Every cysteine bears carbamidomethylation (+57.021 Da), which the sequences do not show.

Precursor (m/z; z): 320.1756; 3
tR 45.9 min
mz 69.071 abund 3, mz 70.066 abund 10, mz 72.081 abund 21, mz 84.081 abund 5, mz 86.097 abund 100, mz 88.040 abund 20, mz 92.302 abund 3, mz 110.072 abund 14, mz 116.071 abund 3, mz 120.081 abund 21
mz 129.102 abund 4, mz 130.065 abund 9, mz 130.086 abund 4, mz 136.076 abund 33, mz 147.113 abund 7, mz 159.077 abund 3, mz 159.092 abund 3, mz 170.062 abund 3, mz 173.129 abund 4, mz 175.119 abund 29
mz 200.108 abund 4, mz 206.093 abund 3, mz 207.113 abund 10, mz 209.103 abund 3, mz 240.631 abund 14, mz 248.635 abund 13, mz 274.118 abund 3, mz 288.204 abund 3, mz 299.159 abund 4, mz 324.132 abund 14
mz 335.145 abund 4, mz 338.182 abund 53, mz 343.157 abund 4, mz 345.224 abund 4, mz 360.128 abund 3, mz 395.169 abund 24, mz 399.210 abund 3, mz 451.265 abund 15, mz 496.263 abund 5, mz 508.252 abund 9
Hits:
1. DAHALIYR	0.99
Mods: none
Chemical formula: C43H67N13O12
Calculated mass: 957.5032 Da
Matched intensity: 64%
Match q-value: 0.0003
Source protein: Large ribosomal subunit protein mL39 (Mrpl39, Q9JKF7)
Location: 202-209
Protein's organism: Mus musculus
Neutral mass: 957.505 Da
Residues the ladder does not order: D1-H3
Matched peaks:
| m/z | ion |
|---|---|
| 86.097 | Imm-L/I |
| 338.182 | y2 |
| 136.076 | Imm-Y |
| 175.119 | y1 |
| 395.169 | b4 |
| 88.040 | a1 |
| 451.265 | y3 |
| 110.072 | Imm-H |
| 324.132 | b3 |
| 508.252 | b5 |
| 209.103 | internal-AH |
| 159.077 | a2 |

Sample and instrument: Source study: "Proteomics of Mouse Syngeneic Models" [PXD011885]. The sample comes from Mus musculus. Sample details: strain: EMT6; tumor type: breast cancer; extract: membrane-enriched fraction. Digest: trypsin. Fragmentation by HCD; spectra measured on Q Exactive.